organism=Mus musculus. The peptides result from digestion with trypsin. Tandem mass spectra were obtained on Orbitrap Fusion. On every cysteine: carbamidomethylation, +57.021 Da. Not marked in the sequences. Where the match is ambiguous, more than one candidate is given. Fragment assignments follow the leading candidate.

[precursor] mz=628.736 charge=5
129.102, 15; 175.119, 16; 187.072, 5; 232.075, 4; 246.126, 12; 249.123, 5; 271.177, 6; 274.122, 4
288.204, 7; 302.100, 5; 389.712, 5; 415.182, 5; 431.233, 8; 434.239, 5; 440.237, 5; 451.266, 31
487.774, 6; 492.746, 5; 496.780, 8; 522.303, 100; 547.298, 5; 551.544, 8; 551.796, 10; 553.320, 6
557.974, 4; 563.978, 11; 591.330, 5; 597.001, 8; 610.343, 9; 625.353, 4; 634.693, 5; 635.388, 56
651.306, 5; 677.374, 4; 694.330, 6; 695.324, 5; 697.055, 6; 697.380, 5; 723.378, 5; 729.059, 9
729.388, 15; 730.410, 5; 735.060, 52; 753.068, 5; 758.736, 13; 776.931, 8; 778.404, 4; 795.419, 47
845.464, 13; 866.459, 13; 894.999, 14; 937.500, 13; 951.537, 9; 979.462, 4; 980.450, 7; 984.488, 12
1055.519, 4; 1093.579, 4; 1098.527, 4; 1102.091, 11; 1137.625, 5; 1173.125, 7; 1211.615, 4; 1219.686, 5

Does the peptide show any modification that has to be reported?
Negative.

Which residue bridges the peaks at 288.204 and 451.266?
Taking the difference yields 163.062, in agreement with tyrosine (Y), residue mass 163.063.

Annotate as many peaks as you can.
175.119: y1 +R
288.204: y2 +I
451.266: y3 +Y
522.303: y4 +A
635.388: y5 +I
795.419: y6 +C
866.459: y7 +A
937.500: y8 +A
677.374: b6
389.712: b7^2 +T
440.237: b8^2 +T
496.780: b9^2 +I
553.320: b10^2 +L
1219.686: b11 +N
610.343: b11^2
776.931: b14^2 +PHV
845.464: b15^2 +H
563.978: b15^3
894.999: b16^2 +V
597.001: b16^3
951.537: b17^2 +I
634.693: b17^3
1102.091: b20^2 +GED
735.060: b20^3
758.736: b21^3 +A
1173.125: b22^2 +A
271.177: y2-NH3
434.239: y3-NH3
431.233: b8-H2O^2
487.774: b9-H2O^2
1093.579: b20-NH3^2
187.072: internal-GE
232.075: internal-AC
246.126: internal-CI-CO
274.122: internal-CI
302.100: internal-GED
415.182: internal-IGED

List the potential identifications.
{"NSKPIHTTILNPHVHVIGEDAACIAYIR": "99%"}

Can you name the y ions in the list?
y1, y2, y3, y4, y5, y6, y7 and y8.

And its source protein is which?
Calcium/calmodulin-dependent protein kinase type II subunit beta (Camk2b, P28652), residues 470 to 497 (not unique: other genes encoding it, 1).